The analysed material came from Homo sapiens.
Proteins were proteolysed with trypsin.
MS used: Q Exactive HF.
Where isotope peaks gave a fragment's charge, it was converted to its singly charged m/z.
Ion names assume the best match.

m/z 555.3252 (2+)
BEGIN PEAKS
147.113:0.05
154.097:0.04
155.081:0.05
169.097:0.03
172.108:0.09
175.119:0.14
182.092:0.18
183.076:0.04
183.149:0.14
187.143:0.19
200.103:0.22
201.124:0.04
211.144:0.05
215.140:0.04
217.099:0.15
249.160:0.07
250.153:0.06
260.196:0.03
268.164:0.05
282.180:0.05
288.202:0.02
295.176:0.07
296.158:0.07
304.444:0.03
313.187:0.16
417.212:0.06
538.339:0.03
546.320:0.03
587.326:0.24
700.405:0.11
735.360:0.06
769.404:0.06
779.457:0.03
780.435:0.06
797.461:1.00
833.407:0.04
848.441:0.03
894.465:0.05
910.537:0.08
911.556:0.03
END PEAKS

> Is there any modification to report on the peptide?
No.

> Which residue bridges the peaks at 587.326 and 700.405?
The distance between the peaks is 113.079, which fits the residue mass of leucine or isoleucine (L/I), 113.084.

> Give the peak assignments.
175.119,y1+ +R
587.326,y5+
700.405,y6+ +I
797.461,y7+ +P
910.537,y8+ +I
200.103,b2+ +QA
313.187,b3+ +I
780.435,y7-NH3+
182.092,b2-H2O+
183.076,b2-NH3+
295.176,b3-H2O+
296.158,b3-NH3+
172.108,a2+
546.320,p-H2O++
183.149,internal IP-CO
211.144,internal IP
268.164,internal PIG
282.180,internal AIP

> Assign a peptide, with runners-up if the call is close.
QAIPIGLQNR
Estimated probability: 0.99
Next best: none in contention